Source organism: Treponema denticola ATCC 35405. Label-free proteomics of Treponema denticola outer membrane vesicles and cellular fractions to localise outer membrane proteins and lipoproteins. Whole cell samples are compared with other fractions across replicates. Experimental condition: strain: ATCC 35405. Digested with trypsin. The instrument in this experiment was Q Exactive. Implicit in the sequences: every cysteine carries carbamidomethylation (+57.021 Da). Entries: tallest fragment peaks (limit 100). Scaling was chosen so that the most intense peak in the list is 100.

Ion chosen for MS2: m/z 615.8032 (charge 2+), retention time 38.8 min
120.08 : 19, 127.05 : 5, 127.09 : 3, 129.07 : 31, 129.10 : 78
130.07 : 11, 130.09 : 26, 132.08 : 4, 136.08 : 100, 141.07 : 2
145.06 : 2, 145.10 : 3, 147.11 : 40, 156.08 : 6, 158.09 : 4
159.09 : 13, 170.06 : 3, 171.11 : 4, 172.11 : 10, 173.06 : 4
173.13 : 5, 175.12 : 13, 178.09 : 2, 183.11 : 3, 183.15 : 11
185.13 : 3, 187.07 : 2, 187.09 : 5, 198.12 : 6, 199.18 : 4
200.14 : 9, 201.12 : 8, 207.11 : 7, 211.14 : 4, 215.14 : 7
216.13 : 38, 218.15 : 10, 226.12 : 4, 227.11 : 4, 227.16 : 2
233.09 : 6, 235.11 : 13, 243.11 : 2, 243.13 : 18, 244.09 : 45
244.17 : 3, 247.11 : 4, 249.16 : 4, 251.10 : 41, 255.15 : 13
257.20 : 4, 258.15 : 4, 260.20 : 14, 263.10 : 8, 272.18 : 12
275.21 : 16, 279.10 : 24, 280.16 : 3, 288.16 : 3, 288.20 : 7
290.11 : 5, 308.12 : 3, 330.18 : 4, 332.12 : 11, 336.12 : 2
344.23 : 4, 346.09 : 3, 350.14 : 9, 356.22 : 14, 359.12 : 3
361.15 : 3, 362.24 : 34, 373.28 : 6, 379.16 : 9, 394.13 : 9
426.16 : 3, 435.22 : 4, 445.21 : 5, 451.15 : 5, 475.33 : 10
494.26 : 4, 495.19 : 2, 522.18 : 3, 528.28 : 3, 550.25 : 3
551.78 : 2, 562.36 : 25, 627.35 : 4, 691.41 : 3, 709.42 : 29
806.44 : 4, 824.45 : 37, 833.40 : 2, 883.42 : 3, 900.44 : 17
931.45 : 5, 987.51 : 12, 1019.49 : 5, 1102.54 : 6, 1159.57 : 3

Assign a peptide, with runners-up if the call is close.
1. AGDYDFSISKK - 99%

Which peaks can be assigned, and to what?
- 120.08: F immonium
- 129.07: b2
- 129.10: y1-H2O
- 130.09: y1-NH3
- 136.08: Y immonium
- 145.06: int GD-CO
- 147.11: y1
- 173.06: int GD
- 173.13: int SI-CO
- 183.11: int SI-H2O
- 198.12: int SK-H2O
- 201.12: int SI
- 207.11: int FS-CO
- 216.13: int SK
- 235.11: int FS
- 244.09: b3
- 251.10: int DY-CO
- 257.20: y2-H2O
- 263.10: int DF
- 275.21: y2
- 279.10: int DY
- 332.12: int DFS-H2O
- 336.12: int GDY
- 344.23: y3-H2O
- 350.14: int DFS
- 362.24: y3
- 394.13: int DYD
- 426.16: int YDF
- 435.22: int FSIS
- 451.15: int GDYD
- 475.33: y4
- 494.26: y8(2+)
- 522.18: b5
- 551.78: y9(2+)
- 562.36: y5
- 691.41: y6-H2O
- 709.42: y6
- 806.44: y7-H2O
- 824.45: y7
- 987.51: y8
- 1102.54: y9
- 1159.57: y10

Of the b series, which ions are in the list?
b2, b3 and b5.

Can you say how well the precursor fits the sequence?
m/z calculated: 615.8037. Resulting error: -0.8 ppm.

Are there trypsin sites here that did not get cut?
Cleavage was missed after K10, for a total of 1.

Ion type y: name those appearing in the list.
y1, y2, y3, y4, y5, y6, y7, y8, y9 and y10.